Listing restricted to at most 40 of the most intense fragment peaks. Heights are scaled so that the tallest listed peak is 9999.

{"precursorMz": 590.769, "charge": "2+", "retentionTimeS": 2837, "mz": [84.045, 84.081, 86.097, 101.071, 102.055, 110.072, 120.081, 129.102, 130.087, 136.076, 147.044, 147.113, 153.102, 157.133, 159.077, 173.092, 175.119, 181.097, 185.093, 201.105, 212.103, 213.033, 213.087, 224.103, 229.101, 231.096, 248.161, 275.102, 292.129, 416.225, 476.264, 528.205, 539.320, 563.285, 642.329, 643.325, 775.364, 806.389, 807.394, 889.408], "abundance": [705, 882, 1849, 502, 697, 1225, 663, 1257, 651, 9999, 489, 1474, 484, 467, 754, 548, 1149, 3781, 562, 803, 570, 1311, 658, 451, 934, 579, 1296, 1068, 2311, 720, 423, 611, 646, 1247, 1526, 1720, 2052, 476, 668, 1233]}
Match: YQNPDWETK, probability 99%
Mods: none | Explained intensity: 56% | Cleavages seen: 5 of 8 | From protein: Probable mitochondrial pyruvate carrier 2 (mpc-2, O01578) | Protein positions: 118-126 | Taxon: Caenorhabditis elegans | Neutral mass: 1179.523 Da | Order taken from the database: Y1-Q2, P4-D5, W6-E7
Interpreted peaks: 84.05 [Imm-E-H2O]; 84.08 [Imm-K-NH3]; 101.07 [Imm-Q]; 102.06 [Imm-E]; 129.10 [y1-H2O]; 130.09 [y1-NH3]; 136.08 [Imm-Y]; 147.11 [y1]; 185.09 [internal PD-CO]; 212.10 [internal NP]; 213.09 [internal PD]; 231.10 [internal ET]; 248.16 [y2]; 275.10 [b2-NH3]; 292.13 [b2]; 563.29 [y4]; 775.36 [y6]; 889.41 [y7]

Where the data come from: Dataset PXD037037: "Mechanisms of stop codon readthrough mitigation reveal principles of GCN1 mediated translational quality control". Species in the dataset: Caenorhabditis elegans and Homo sapiens. Digestion was done with trypsin. MS2 spectra: HCD, acquired on Q Exactive HF.